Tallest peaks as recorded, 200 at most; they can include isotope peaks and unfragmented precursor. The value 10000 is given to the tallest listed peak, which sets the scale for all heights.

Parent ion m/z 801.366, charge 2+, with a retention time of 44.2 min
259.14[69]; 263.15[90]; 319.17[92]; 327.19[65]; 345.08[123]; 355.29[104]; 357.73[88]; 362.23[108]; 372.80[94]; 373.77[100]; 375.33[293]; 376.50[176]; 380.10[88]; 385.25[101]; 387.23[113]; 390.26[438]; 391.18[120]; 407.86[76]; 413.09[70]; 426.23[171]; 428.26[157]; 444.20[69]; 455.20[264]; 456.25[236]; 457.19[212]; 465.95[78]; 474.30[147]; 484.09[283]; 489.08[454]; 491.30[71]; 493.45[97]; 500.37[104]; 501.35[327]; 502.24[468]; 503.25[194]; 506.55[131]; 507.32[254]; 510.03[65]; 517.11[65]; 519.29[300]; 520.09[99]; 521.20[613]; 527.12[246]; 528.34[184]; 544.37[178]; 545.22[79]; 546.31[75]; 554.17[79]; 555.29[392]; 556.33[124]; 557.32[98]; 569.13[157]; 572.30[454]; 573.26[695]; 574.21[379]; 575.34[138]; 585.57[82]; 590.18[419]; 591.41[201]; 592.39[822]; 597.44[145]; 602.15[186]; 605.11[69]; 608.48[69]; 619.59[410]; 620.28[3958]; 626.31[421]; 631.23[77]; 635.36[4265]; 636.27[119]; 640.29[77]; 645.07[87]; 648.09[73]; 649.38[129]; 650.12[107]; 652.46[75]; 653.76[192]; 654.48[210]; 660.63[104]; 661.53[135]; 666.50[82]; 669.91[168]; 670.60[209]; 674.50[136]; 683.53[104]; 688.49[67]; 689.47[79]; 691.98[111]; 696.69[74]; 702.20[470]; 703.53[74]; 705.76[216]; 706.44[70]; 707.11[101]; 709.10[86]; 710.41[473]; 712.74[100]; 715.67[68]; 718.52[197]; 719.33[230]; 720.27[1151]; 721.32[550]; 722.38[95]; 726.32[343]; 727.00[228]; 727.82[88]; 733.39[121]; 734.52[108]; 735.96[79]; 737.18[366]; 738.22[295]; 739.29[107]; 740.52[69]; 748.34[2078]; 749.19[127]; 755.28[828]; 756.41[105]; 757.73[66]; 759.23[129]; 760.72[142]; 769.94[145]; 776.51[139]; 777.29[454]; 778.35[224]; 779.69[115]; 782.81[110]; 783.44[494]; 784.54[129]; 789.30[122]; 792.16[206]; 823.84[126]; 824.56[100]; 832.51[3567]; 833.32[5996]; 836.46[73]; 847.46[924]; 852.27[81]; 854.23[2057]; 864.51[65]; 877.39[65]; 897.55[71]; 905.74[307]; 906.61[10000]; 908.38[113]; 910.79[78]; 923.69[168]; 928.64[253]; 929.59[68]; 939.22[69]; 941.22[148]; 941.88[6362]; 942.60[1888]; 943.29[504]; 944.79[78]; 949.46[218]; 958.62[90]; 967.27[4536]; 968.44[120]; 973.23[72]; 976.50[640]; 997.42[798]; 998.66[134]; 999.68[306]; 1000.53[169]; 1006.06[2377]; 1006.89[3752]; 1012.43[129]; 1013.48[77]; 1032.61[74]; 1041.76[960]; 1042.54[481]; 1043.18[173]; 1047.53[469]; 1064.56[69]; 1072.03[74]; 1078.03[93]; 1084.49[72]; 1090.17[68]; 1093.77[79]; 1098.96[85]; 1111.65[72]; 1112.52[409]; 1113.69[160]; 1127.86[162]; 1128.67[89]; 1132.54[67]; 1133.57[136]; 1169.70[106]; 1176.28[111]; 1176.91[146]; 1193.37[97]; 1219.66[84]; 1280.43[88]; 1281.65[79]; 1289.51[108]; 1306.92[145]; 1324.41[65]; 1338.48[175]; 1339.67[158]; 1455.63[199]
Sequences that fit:
1) DFYEAEVIPEMMK, probability 0.99
Modified residues: none; Formula: C72H108N14O23S2; Explained intensity: 21%; Cleavages seen: 5 of 12; From protein: Large ribosomal subunit protein uL5 (rplE, A0A136WCU0); Position in protein: 6-18; Measured neutral mass: 1600.717 Da; Stretches of unproven order: D1-E4, P9-K13
Interpreted peaks: y4-NH3 at 521.20; a4 at 527.12; b4 at 555.29; b4 isotope at 556.33; b5 at 626.31; y5 at 635.36; y5 isotope at 636.27; b6-H2O at 737.18; y6 at 748.34; y6 isotope at 749.19; b6 at 755.28; b6 isotope at 756.41; y7 at 847.46; b7 at 854.23; b8-H2O at 949.46; b8 at 967.27; b8 isotope at 968.44; y8 at 976.50; y9 at 1047.53

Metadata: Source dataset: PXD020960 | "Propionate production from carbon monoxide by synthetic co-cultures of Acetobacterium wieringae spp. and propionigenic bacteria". Species in the dataset: Acetobacterium wieringae and Anaerotignum neopropionicum DSM 3847. The study asks how a synthetic co-culture of the carboxydotrophic acetogen Acetobacterium wieringae strain JM and the propionigenic Anaerotignum neopropionicum converts carbon monoxide into propionate. Co-cultures grown on CO with acetate were sampled for proteomics at the acetogenic phase (day 4) and at later propionigenic phases (days 11 and 15); gel lanes were cut into slices and measured separately. Experimental condition: strain: Acetobacterium wieringae strain JM + Anaerotignum neopropionicum DSM 3847; material: cell pellet; treatment: carbon monoxide with 20 mM acetate; medium: basal medium with 1 mM formate, 0.1 g/L yeast extract, 20 mM acetate, CO/N2/CO2 (50:30:20) headspace; time: day 15; extract: SDS lysate, in-gel trypsin digest; fraction: gel slice 3. Proteolytic enzyme: trypsin. Precursors were fragmented using CID; instrument: LTQ Orbitrap. Fragment masses are of low resolution, good to about 0.5 m/z.